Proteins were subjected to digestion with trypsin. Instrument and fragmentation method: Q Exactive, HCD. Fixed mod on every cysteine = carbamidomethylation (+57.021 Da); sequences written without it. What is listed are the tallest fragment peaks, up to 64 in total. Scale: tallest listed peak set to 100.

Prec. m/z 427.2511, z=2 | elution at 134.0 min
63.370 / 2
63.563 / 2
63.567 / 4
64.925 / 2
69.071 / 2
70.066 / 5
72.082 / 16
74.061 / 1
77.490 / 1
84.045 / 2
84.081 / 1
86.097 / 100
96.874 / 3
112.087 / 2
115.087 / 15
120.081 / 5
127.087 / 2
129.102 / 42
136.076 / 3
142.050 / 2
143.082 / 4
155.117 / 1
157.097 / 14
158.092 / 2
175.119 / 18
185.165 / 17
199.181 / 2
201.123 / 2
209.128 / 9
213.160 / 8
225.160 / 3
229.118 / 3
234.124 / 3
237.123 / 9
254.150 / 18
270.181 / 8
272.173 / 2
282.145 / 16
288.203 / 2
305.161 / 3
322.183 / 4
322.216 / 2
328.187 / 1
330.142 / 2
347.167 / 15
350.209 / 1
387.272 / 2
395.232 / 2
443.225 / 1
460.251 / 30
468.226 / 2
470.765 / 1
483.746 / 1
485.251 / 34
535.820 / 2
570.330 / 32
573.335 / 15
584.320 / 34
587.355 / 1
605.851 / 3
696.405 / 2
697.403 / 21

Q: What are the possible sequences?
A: GVIVYFR
Probability: 0.98

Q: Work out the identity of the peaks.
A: [(175.119, "y1 +R"), (485.251, "y3 +YF"), (584.320, "y4 +V"), (697.403, "y5 +I"), (157.097, "b2 +GV"), (270.181, "b3 +I"), (158.092, "y1-NH3"), (305.161, "y2-NH3"), (468.226, "y3-NH3"), (129.102, "a2"), (185.165, "int(VI-CO)"), (213.160, "int(VI)"), (72.082, "imm V"), (86.097, "imm L/I"), (112.087, "imm R-NH3"), (120.081, "imm F"), (136.076, "imm Y")]

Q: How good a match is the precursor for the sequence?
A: Since the calculated m/z is 427.2502, the error works out to +2.2 ppm.